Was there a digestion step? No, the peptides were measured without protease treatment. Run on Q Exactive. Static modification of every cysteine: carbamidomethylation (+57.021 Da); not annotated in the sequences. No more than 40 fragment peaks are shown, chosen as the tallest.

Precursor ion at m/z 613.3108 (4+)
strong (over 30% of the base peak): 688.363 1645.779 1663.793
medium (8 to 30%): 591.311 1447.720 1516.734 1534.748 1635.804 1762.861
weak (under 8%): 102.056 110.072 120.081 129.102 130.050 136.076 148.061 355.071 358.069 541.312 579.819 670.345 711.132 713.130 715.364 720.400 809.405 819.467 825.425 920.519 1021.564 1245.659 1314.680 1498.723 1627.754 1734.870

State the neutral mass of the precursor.
Take the m/z, subtract 1.00728, multiply what remains by 4, and you get 2449.214 Da.

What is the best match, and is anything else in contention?
YLRVSTVTTHSSDSEVPSRVTE (prob. 99%)

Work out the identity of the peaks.
148.061: y1 | 591.311: y5 | 688.363: y6 | 720.400: b6 | 819.467: b7 | 920.519: b8 | 1021.564: b9 | 579.819: b10++ | 1245.659: b11 | 1447.720: b13 | 1534.748: b14 | 1663.793: b15 | 1762.861: b16 | 130.050: y1-H2O | 670.345: y6-H2O | 1314.680: b12-H2O | 715.364: b13-H2O++ | 1516.734: b14-H2O | 1645.779: b15-H2O | 1635.804: a15 | 1734.870: a16 | 541.312: internal PSRVT | 102.056: imm(E) | 110.072: imm(H) | 136.076: imm(Y)

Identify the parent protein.
Clusterin (Clu, Q06890), residues 382 to 403.

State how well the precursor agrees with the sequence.
The theoretical value, m/z 613.3094, yields a relative error of +2.3 ppm.